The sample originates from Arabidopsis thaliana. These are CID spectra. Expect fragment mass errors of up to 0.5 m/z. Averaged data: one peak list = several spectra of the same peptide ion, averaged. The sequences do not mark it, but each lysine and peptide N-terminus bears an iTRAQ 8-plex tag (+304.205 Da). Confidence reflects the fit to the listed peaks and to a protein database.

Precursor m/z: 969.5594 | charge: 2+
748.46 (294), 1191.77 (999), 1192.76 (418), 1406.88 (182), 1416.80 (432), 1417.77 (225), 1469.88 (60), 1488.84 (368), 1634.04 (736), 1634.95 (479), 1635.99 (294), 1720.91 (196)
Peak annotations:
1191.77	y8
1416.80	b10
1192.76	y8 iso1
1417.77	b10 iso1
1469.88	b11-H2O
Call: EVVDNIQSQVAK - possible, 60%